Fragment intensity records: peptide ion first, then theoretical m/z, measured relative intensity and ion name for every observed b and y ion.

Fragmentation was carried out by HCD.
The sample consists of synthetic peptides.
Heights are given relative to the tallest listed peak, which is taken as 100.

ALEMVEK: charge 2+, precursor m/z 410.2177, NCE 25
- 147.11 <5> = y1+
- 185.13 <26> = b2+
- 276.16 <12> = y2+
- 314.17 <3> = b3+
- 374.70 <7> = y6++
- 375.22 <9> = y3+
- 506.26 <20> = y4+
- 635.31 <100> = y5+
- 748.39 <14> = y6+

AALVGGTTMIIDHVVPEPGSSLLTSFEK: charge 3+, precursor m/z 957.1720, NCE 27
- 143.08 <9> = b2+
- 147.11 <6> = y1+
- 256.17 <76> = b3+
- 276.16 <5> = y2+
- 355.23 <11> = b4+
- 412.26 <6> = b5+
- 583.31 <32> = y11++
- 696.36 <13> = y13++
- 1034.55 <5> = y19++
- 1150.60 <9> = y21++
- 1165.61 <32> = y11+
- 1201.12 <9> = y22++
- 1229.63 <17> = y23++
- 1258.14 <100> = y24++
- 1307.68 <40> = y25++
- 1379.74 <6> = b14+
- 1391.71 <67> = y13+
- 1478.80 <14> = b15+
- 1490.77 <10> = y14+

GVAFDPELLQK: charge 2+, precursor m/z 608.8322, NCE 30
- 147.11 <35> = y1+
- 157.10 <58> = b2+
- 228.13 <59> = b3+
- 275.17 <10> = y2+
- 364.22 <18> = y6++
- 388.26 <12> = y3+
- 490.23 <6> = b5+
- 501.34 <9> = y4+
- 580.32 <6> = y10++
- 727.43 <100> = y6+
- 842.46 <50> = y7+
- 989.53 <35> = y8+
- 1060.57 <34> = y9+

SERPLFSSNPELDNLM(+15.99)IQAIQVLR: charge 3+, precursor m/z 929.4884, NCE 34
- 175.12 <37> = y1+
- 217.08 <3> = b2+
- 288.20 <23> = y2+
- 365.70 <2> = b6++
- 373.18 <25> = b3+
- 387.27 <18> = y3+
- 409.21 <4> = b7++
- 470.24 <2> = b4+
- 509.75 <4> = b9++
- 515.33 <44> = y4+
- 558.28 <7> = b10++
- 583.32 <11> = b5+
- 622.80 <5> = b11++
- 628.41 <33> = y5+
- 679.34 <3> = b12++
- 699.45 <63> = y6+
- 730.39 <22> = b6+
- 736.85 <2> = b13++
- 793.88 <4> = b14++
- 817.42 <12> = b7+
- 827.51 <90> = y7+
- 850.42 <14> = b15++
- 904.45 <16> = b8+
- 923.94 <2> = b16++
- 940.59 <72> = y8+
- 1018.50 <100> = b9+
- 1087.63 <25> = y9+
- 1115.55 <3> = b10+
- 1200.71 <4> = y10+
- 1244.59 <28> = b11+
- 1314.76 <4> = y11+
- 1357.67 <9> = b12+
- 1429.78 <4> = y12+
- 1472.70 <16> = b13+
- 1542.87 <2> = y13+
- 1586.74 <7> = b14+
- 1699.83 <2> = b15+

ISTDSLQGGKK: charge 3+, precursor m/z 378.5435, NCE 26
- 147.11 <6> = y1+
- 195.13 <1> = y4++
- 201.12 <11> = b2+
- 259.16 <1> = y5++
- 275.21 <1> = y2+
- 315.70 <1> = y6++
- 332.23 <2> = y3+
- 359.22 <6> = y7++
- 389.25 <24> = y4+
- 416.73 <13> = y8++
- 467.25 <39> = y9++
- 494.26 <1> = b10++
- 504.23 <6> = b5+
- 510.77 <100> = y10++
- 517.31 <17> = y5+
- 617.31 <1> = b6+
- 630.39 <6> = y6+
- 717.43 <18> = y7+
- 832.45 <23> = y8+
- 933.50 <1> = y9+